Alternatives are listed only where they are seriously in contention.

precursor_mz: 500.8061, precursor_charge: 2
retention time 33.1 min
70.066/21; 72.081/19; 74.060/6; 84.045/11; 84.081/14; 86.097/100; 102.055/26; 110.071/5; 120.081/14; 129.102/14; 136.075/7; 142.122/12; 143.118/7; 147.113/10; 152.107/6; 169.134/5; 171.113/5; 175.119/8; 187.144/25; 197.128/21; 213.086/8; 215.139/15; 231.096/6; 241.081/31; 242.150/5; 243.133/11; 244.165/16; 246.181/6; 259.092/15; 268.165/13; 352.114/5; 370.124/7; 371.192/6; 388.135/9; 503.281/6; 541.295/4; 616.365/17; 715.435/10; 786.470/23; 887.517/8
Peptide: LTAVLQEVK
Posterior probability: 99%
Lower-ranked matches: none in contention
Formula: C45H81N11O14
Error: +1.2 ppm
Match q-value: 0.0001
Protein match: Putative heat shock protein 101 (TGGT1_257990, S7UZ38)
Position in protein: 257-265
Species: Toxoplasma gondii
Order not shown by the fragments: Q6-E7
Peak identities: 86.10 (imm L/I), 102.06 (imm E), 187.14 (a2), 786.47 (y7), 197.13 (b2-H2O), 72.08 (imm V), 616.37 (y5), 215.14 (b2), 129.10 (y1-H2O), 84.08 (imm K-NH3), 268.17 (b3-H2O), 84.05 (imm E-H2O), 715.44 (y6), 147.11 (y1), 887.52 (y8), 143.12 (internal AV-CO), 503.28 (y4), 74.06 (imm T), 246.18 (y2), 371.19 (internal LQE), 242.15 (internal LQ), 171.11 (internal AV)

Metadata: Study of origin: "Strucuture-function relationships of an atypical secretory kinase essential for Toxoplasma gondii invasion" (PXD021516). Organism(s): Toxoplasma gondii GT1. Digestion was done with trypsin. Data acquired on Q Exactive Plus.